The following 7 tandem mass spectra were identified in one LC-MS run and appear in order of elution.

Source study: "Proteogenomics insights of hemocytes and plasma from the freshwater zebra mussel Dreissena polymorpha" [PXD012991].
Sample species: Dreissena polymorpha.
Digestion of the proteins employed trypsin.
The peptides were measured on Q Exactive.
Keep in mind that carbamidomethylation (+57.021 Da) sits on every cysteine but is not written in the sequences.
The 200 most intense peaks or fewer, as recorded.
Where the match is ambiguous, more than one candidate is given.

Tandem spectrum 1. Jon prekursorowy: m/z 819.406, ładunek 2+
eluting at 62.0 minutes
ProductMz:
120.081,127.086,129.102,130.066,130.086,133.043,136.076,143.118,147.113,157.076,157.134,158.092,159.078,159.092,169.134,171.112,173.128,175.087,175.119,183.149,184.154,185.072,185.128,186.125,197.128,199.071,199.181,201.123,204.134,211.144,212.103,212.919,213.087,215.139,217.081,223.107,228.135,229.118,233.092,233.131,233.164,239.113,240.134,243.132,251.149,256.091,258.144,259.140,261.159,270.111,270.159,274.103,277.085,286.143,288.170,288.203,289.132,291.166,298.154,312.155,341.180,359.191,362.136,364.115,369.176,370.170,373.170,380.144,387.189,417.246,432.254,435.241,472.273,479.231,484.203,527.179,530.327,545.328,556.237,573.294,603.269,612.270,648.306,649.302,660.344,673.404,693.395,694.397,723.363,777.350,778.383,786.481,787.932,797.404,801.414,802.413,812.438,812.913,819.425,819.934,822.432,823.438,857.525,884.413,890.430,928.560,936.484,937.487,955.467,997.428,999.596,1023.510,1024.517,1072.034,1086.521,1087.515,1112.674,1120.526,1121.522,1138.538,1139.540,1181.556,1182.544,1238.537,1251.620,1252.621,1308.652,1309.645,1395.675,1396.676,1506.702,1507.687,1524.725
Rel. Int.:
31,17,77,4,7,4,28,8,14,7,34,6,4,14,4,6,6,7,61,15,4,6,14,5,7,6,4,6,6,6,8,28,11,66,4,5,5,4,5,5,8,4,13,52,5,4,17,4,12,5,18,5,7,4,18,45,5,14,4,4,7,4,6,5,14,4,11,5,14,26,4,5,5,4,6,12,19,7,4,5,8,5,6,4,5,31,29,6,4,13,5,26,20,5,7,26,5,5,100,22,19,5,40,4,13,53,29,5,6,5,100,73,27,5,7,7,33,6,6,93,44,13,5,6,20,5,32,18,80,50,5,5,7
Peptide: IESGLDSNEYIEIR
Confidence: very high
Explained intensity: 46% | Source protein: Laminin G domain-containing protein (DPMN_186673, A0A9D4I9K3) | Order taken from the database: none
Peak labels:
y1 175.119
y2 288.203
y3 417.246
y4 530.327
y5 693.395
y6 822.432
y7 936.484
y8 1023.510
y9 1138.538
y10 1251.620
y11 1308.652
y12 1395.675
y13 1524.725
b2 243.132
b4 387.189
y1-17 158.092
y9-18 1120.526
y13-18 1506.702
y13-17 1507.687
b3-18 312.155
b4-18 369.176
a2 215.139
a4 359.191
internal GL-28 143.118
internal GL 171.112
internal ES-18 199.071
internal LD-28 201.123
internal ES 217.081
internal LD 229.118
internal SGL-18 240.134
internal ESG-18 256.091
internal SGL 258.144
internal ESG 274.103
internal SGLD 373.170
imm Y 136.076
y5 13C 694.397
y6 13C 823.438
y7 13C 937.487
y8 13C 1024.517
y9-18 13C 1121.522
y9 13C 1139.540
y10 13C 1252.621
y11 13C 1309.645
y12 13C 1396.676
Probable second peptide in the scan: YSEM(ox)IAAALGALKER (2+), giving b3 380.144, y3 432.254, b4 527.179, y6 673.404, y7 786.481, y8 857.525, y9 928.560, y10 999.596, y11 1112.674

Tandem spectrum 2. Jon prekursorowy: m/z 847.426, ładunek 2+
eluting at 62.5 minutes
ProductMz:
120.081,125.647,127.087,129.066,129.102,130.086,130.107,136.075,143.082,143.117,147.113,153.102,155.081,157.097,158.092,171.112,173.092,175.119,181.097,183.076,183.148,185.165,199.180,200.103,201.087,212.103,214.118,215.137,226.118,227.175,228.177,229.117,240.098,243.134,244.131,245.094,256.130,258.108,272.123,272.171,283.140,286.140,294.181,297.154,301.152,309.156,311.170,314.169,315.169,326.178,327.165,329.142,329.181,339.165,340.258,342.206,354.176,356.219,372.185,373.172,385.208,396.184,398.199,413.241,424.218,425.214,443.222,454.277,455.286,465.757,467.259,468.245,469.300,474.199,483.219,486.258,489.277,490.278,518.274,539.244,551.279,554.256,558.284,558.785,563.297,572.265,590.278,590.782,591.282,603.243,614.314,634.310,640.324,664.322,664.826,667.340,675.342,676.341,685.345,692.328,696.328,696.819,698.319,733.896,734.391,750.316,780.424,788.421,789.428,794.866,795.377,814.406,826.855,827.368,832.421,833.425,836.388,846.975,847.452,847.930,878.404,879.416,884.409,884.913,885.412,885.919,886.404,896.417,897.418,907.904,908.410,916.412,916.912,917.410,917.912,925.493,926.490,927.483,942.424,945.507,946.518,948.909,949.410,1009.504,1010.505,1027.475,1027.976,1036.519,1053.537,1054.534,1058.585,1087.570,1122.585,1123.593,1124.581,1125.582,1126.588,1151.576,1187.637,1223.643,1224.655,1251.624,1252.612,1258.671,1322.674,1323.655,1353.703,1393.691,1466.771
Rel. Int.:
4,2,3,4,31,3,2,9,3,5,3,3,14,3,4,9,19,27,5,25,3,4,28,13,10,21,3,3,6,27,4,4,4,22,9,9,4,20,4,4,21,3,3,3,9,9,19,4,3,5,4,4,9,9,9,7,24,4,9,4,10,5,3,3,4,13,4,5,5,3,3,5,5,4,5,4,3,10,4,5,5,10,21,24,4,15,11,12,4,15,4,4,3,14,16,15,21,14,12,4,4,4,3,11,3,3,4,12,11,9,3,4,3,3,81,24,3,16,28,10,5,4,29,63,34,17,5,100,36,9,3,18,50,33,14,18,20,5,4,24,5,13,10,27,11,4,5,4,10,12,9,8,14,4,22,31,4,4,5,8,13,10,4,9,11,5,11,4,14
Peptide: GAATAAELIPTM(ox)QEFK
Confidence: very high
Explained intensity: 36% | Source protein: Methenyltetrahydrofolate synthase domain-containing protein (DPMN_070751, A0A9D3Z3N2) | Order taken from the database: G1-A2, P10-T11, Q13-E14
Peak labels:
y1 147.113
y2 294.181
y4 551.279
y5 698.319
y7 896.417
y8 1009.504
y9 1122.585
y10 1251.624
y11 1322.674
y12 1393.691
b2 129.066
b3 200.103
b4 301.152
b5 372.185
b6 443.222
b7 572.265
b8 685.345
y1-18 129.102
y1-17 130.086
y7-64 832.421
y7-18 878.404
y8-64 945.507
y9-64 1058.585
y11-64 1258.671
b4-18 283.140
b5-18 354.176
b6-18 425.214
b7-18 554.256
b8-18 667.340
b9-18 780.424
b12-18 1125.582
internal AAT-18 226.118
internal AAT 244.131
internal AAE 272.123
internal AEL 314.169
internal ELI 356.219
internal TAAE 373.172
internal AAEL 385.208
internal PTM(ox)Q 474.199
internal PTM(ox)QE 603.243
internal PTM(ox)QEF 750.316
imm F 120.081
y1-18 13C 130.107
y7-64 13C 833.425
y7 13C 897.418
y8-64 13C 946.518
y8 13C 1010.505
y9 13C 1123.593
b12-18 13C 1126.588
Probable second peptide in the scan: LILEVAQHLGENTVR (2+), giving y1 175.119, b2 227.175, b3 340.258, b4 469.300, y4 489.277, y6 675.342, y7 788.421, y9 1053.537, y10 1124.581, y11 1223.643

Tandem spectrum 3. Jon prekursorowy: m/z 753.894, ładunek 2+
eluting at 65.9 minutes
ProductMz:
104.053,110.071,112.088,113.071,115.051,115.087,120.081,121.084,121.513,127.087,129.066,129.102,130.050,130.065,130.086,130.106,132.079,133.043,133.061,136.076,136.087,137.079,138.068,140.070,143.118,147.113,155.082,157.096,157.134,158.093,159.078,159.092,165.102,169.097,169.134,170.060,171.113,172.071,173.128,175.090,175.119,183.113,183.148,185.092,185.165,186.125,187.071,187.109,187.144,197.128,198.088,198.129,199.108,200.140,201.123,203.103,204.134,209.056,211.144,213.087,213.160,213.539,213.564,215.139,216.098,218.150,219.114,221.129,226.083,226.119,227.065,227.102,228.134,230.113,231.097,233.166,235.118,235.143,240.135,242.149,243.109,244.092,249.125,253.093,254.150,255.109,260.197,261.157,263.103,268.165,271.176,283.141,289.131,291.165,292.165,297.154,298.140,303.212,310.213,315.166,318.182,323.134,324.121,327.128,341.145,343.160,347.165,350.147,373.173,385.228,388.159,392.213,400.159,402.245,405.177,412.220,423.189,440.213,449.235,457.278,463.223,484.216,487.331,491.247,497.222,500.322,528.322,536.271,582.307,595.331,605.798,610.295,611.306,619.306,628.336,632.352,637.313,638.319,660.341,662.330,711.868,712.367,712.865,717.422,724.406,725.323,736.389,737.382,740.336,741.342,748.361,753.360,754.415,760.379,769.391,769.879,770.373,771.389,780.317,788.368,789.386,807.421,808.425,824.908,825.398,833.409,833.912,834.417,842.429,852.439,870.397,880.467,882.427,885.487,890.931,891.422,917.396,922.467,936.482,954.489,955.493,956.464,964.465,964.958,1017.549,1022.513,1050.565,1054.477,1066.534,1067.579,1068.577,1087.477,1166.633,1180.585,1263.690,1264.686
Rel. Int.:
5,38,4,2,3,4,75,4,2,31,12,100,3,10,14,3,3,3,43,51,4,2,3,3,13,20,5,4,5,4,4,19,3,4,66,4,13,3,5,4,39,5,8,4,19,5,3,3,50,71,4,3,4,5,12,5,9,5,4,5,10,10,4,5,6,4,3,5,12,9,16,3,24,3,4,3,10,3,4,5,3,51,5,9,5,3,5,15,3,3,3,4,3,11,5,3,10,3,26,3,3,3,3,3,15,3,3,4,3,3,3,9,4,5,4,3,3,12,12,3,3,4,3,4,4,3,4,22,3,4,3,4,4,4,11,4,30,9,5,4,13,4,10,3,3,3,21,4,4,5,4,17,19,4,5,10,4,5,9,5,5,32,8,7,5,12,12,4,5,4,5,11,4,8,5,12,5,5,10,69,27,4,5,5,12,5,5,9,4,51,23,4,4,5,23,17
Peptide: DQPVIFAVTSGTSGK
Confidence: very high
Explained intensity: 39% | Order taken from the database: D1-Q2
Peak labels:
y1 147.113
y2 204.134
y3 291.165
y4 392.213
y5 449.235
y6 536.271
y7 637.313
y8 736.389
y9 807.421
y10 954.489
y11 1067.579
y12 1166.633
y13 1263.690
y13^2 632.352
b2 244.092
b3 341.145
b4 440.213
y1-18 129.102
y1-17 130.086
y2-18 186.125
y2-17 187.109
y7-18 619.306
y10-18 936.482
b2-18 226.083
b2-17 227.065
b3-18 323.134
b3-17 324.121
b4-17 423.189
a2 216.098
a4 412.220
internal PVI 310.213
internal FAV 318.182
internal PVIF 457.278
imm F 120.081
imm F 13C 121.084
y3 13C 292.165
y7 13C 638.319
y9 13C 808.425
y10 13C 955.493
y11 13C 1068.577
y13 13C 1264.686

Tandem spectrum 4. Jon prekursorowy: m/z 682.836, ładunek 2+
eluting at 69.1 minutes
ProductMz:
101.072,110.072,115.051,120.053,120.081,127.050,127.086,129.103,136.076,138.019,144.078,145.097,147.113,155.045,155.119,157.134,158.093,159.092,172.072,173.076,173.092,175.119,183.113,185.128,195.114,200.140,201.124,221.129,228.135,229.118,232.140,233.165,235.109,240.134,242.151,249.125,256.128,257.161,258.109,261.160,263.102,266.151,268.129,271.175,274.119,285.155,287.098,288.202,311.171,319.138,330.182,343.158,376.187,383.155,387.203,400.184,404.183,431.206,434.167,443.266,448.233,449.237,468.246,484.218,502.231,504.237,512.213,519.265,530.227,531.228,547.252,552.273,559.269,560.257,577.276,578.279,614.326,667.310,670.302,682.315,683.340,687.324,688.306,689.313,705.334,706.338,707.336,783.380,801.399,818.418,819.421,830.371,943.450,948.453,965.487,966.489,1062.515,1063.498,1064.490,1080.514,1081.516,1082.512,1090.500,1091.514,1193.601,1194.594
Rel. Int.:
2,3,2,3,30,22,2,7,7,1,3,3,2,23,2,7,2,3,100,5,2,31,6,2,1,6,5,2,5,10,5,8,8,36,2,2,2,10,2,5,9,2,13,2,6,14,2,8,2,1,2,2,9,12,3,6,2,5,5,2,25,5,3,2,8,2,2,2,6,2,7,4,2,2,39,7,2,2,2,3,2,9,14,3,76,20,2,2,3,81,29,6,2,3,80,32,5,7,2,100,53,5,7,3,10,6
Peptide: GNIDFLQECLR
Confidence: very high
Explained intensity: 82% | Source protein: Osteoclast-stimulating factor 1 (DPMN_112579, A0A9D4KGK6) | Order taken from the database: G1-N2
Peak labels:
y1 175.119
y2 288.202
y3 448.233
y4 577.276
y5 705.334
y6 818.418
y7 965.487
y8 1080.514
y9 1193.601
b2 172.072
b3 285.155
b4 400.184
b5 547.252
y1-17 158.093
y2-17 271.175
y3-17 431.206
y4-18 559.269
y5-18 687.324
y5-17 688.306
y6-17 801.399
y7-17 948.453
b2-17 155.045
b3-17 268.129
b4-17 383.155
b5-17 530.227
a2 144.078
a3 257.161
internal NI-28 200.140
internal ID-28 201.124
internal NI 228.135
internal ID 229.118
internal FL-28 233.165
internal DF-28 235.109
internal LQ 242.151
internal QE 258.109
internal FL 261.160
internal DF 263.102
internal CL 274.119
internal NID 343.158
internal IDF 376.187
imm Q 101.072
imm F 120.081
b2 13C 173.076
y3 13C 449.237
b5-17 13C 531.228
y4 13C 578.279
y5-17 13C 689.313
y5 13C 706.338
y5 13C2 707.336
y6 13C 819.421
y7 13C 966.489
y8 13C 1081.516
y8 13C2 1082.512

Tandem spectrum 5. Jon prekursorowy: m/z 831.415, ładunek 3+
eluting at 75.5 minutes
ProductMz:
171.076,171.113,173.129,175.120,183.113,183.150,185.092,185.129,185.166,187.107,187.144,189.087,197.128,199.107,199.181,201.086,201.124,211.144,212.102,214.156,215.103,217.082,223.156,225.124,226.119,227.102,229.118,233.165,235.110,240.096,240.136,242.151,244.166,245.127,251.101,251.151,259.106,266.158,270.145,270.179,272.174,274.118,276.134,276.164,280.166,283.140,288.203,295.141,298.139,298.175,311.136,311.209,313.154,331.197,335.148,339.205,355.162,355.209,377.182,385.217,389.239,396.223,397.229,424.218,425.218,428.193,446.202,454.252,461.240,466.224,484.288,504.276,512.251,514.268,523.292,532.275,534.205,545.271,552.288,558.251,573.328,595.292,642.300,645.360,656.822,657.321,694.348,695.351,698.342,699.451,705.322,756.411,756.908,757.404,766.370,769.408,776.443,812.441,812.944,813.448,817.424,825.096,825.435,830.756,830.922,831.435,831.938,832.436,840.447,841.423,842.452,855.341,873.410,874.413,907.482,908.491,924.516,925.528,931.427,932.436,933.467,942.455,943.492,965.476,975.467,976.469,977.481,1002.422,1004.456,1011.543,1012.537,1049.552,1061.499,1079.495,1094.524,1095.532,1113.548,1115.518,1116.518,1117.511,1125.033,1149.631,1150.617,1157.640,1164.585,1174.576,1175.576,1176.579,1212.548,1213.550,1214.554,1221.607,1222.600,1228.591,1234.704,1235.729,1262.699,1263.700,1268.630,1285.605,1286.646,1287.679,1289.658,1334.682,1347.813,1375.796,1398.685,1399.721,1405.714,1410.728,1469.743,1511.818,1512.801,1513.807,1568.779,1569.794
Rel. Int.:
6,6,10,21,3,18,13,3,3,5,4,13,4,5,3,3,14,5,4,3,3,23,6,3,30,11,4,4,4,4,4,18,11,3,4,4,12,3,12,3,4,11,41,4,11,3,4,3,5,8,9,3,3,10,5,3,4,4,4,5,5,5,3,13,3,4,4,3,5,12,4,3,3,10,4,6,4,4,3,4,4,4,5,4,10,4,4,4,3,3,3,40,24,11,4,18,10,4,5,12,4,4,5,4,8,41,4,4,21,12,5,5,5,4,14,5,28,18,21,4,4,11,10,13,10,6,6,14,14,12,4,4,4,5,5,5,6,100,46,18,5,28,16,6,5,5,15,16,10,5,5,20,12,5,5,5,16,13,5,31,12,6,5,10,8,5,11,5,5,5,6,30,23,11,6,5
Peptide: FQTSVPSIYAIGDCIAGPM(ox)LAHK
Confidence: high
Explained intensity: 15% | Source protein: Dihydrolipoyl dehydrogenase (DPMN_117738, A0A9D4GJK4) | Order taken from the database: F1-Q2, S4-V5, P6-Y9, C14-I15, G17-L20, A21-K23
Peak labels:
y3 355.209
y7 769.408
y8 840.447
y10 1113.548
y11 1228.591
y12 1285.605
y13 1398.685
y14 1469.743
y18^2 965.476
b2 276.134
b3 377.182
y8-64 776.443
y10-64 1049.552
y12-64 1221.607
y13-64 1334.682
y22-17^2 1164.585
b2-17 259.106
b4-18 446.202
b5-18 545.271
b8-18 842.452
y12-64 13C 1222.600

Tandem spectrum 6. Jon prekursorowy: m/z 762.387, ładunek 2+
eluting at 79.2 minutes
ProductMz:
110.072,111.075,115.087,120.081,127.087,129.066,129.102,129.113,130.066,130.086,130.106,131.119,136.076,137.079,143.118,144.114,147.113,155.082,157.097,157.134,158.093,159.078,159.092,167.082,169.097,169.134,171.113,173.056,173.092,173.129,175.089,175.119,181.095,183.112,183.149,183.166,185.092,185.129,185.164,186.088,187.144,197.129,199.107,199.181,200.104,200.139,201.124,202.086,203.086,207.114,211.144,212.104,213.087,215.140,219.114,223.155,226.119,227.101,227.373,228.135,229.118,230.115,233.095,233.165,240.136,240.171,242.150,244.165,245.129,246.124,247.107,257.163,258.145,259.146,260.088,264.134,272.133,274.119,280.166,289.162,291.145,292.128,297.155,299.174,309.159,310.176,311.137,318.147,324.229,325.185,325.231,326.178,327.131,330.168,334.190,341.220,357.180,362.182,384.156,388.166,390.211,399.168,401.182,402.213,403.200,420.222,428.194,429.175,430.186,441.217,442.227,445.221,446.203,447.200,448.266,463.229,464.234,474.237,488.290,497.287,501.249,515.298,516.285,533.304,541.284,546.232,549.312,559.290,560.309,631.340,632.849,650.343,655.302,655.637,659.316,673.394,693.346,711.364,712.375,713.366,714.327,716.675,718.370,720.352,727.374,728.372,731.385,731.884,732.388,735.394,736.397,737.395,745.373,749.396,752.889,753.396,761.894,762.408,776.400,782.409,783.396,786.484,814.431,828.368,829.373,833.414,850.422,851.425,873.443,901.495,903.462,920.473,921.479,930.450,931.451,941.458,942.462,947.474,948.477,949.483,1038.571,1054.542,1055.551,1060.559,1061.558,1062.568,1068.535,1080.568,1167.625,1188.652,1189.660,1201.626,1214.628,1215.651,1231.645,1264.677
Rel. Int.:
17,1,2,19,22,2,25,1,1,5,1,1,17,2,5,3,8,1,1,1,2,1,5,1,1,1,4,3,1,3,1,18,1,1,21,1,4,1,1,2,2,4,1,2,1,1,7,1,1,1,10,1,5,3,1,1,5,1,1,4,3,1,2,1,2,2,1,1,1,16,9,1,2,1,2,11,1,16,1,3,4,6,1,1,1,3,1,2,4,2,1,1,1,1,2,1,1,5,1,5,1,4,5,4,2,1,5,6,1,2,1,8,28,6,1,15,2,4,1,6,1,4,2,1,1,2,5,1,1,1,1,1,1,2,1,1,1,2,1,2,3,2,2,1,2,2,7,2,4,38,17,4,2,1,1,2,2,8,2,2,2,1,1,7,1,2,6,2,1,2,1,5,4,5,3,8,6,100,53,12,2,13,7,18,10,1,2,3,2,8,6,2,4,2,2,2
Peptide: DGSPILLNCLMYK
Confidence: high
Explained intensity: 13% | Source protein: Dolichyl-diphosphooligosaccharide--protein glycosyltransferase subunit STT3A (DPMN_022692, A0A9D4NMX3) | Order taken from the database: D1-G2, C9-L10
Peak labels:
y1 147.113
y2 310.176
y3 441.217
y5 714.327
y6 828.368
y7 941.458
y8 1054.542
y9 1167.625
y10 1264.677
y10^2 632.849
b2 173.056
b3 260.088
y1-18 129.102
y1-17 130.086
imm Y 136.076
imm Y 13C 137.079
y6 13C 829.373
y7 13C 942.462
y8 13C 1055.551

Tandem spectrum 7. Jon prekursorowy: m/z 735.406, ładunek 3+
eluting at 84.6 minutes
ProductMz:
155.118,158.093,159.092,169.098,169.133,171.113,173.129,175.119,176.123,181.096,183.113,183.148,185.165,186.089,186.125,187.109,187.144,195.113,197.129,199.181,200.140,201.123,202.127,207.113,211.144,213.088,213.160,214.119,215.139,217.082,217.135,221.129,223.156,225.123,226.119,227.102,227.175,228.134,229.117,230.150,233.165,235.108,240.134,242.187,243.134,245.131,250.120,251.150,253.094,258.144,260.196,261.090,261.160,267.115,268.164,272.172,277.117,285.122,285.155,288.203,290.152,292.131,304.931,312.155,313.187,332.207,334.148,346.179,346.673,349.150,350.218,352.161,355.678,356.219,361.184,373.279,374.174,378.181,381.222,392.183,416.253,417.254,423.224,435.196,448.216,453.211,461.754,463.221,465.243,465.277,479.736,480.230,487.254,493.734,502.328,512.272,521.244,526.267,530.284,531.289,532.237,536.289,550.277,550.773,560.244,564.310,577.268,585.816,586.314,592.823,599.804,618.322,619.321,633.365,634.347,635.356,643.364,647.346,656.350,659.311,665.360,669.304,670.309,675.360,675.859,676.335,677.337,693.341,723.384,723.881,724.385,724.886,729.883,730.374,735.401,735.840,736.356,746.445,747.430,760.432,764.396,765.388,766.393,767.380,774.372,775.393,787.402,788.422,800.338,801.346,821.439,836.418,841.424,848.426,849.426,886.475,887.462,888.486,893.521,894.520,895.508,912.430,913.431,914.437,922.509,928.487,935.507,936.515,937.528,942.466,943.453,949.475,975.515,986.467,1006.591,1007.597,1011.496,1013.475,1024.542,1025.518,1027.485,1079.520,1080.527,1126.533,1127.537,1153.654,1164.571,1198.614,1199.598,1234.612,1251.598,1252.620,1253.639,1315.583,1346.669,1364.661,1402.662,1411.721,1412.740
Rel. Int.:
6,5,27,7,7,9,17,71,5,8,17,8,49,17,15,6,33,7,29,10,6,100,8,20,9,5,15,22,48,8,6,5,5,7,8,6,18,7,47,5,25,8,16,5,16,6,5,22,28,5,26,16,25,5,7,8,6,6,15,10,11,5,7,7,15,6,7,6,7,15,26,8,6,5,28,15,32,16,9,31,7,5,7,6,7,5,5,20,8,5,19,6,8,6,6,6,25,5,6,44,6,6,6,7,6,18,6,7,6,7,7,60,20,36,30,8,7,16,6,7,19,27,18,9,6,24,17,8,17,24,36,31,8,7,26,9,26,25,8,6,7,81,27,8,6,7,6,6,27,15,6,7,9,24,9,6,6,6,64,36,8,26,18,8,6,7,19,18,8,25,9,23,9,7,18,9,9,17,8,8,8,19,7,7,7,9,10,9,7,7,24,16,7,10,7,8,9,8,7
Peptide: VLHDVTKEEFIFIMEILK
Confidence: very high
Explained intensity: 18% | Source protein: Apoptosis inhibitor 5 (DPMN_007104, A0A9D4RW05) | Order taken from the database: V1-L2, K7-E8, L17-K18
Peak labels:
y2 260.196
y3 373.279
y3^2 187.144
y4 502.328
y5 633.365
y6 746.445
y7 893.521
y8 1006.591
y9 1153.654
b2 213.160
b3 350.218
b4 465.243
b5 564.310
b6 665.360
b8 922.509
b8^2 461.754
b9^2 526.267
b10 1198.614
b10^2 599.804
b11^2 656.350
b12^2 729.883
y2-18 242.187
b3-18 332.207
b6-18 647.346
a2 185.165
parent^3 735.401
y7 13C 894.520
y8 13C 1007.597